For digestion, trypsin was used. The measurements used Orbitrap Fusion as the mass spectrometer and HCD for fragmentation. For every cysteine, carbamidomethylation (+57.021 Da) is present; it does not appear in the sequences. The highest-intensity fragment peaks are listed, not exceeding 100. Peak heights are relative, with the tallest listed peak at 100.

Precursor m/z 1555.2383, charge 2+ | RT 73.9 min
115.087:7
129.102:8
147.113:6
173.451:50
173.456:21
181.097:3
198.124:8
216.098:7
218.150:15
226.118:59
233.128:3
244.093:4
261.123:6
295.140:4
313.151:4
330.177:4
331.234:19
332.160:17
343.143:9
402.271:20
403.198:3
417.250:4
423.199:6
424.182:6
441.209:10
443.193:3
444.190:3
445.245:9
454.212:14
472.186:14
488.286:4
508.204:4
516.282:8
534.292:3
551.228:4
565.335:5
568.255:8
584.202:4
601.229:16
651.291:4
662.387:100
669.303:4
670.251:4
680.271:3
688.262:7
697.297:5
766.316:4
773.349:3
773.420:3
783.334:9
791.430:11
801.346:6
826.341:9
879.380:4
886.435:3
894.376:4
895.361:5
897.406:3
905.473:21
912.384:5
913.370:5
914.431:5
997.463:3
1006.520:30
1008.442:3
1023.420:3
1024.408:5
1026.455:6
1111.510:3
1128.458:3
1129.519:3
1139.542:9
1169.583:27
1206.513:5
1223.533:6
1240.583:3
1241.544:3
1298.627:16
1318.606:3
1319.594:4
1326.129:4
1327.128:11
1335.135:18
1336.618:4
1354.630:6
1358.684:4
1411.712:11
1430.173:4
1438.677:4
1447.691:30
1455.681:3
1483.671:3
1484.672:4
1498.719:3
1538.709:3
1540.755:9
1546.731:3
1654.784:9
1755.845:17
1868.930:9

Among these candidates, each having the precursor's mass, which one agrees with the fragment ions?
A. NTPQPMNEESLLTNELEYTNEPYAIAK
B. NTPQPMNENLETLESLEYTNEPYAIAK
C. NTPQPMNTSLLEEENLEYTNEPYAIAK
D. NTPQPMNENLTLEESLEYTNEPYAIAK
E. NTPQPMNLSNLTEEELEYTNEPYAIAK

NTPQPMNEESLLTNELEYTNEPYAIAK, candidate A. Matches (b and y ions) = 27 for A, 21 for B, 21 for C, 22 for D and 20 for E.

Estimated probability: 99%
Matched peaks:
y1	147.11
y2	218.15
y3	331.23
y4	402.27
y5	565.34
y6	662.39
y7	791.43
y8	905.47
y9	1006.52
y10	1169.58
y11	1298.63
y12	1411.71
y13	1540.76
y14	1654.78
y15	1755.85
y16	1868.93
y23++	1335.14
y25++	1447.69
b2	216.10
b3	313.15
b4	441.21
b6	669.30
b8	912.38
b10	1128.46
b11	1241.54
b12	1354.63
b13	1455.68
y1-H2O	129.10
y7-H2O	773.42
y23-H2O++	1326.13
b3-H2O	295.14
b4-H2O	423.20
b4-NH3	424.18
b6-H2O	651.29
b7-NH3	766.32
b8-H2O	894.38
b8-NH3	895.36
b9-H2O	1023.42
b9-NH3	1024.41
b11-H2O	1223.53
b12-H2O	1336.62
prec-NH3++	1546.73
internal-PQ-CO	198.12
internal-PQ	226.12
internal-PY-CO	233.13
internal-NE	244.09
internal-PY	261.12
internal-PYA	332.16
internal-PMN	343.14
internal-PYAI	445.25
internal-PQPM	454.21
internal-PMNE	472.19
internal-EYTN	508.20
internal-PYAIA	516.28
internal-PQPMN	568.26
internal-PMNEE	601.23
internal-PMNEES	688.26
internal-PQPMNE	697.30